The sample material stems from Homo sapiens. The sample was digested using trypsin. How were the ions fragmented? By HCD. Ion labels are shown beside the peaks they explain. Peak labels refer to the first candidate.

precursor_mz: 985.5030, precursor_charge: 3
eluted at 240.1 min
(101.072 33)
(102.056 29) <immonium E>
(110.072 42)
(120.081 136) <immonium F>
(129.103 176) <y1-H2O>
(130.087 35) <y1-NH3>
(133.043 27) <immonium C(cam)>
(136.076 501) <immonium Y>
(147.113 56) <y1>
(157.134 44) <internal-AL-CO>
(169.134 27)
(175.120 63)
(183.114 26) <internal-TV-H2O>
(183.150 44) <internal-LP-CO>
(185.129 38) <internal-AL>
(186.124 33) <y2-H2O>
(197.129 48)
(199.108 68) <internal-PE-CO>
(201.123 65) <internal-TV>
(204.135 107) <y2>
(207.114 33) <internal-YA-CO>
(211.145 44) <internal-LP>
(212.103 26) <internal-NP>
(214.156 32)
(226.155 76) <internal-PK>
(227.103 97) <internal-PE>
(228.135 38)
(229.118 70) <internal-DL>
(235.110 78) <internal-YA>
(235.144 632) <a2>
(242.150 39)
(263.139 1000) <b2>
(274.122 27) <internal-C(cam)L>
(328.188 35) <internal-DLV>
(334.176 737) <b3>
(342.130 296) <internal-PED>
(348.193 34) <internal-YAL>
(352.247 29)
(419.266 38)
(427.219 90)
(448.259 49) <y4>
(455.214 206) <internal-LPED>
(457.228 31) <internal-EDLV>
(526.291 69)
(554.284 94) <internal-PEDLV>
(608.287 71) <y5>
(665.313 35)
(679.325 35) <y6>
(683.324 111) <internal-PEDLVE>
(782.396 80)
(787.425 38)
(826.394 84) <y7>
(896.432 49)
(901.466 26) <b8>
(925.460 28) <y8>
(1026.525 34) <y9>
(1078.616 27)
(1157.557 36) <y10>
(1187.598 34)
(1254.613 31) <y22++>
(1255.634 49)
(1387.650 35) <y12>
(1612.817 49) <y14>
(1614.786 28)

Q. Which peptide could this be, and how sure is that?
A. VYALPEDLVEVNPKMVMTVFAC(cam)LMGK
P(correct): 0.99

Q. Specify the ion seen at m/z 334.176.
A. What appears at m/z 334.176 is b3, namely the first 3 residues (VYA), charge 1+.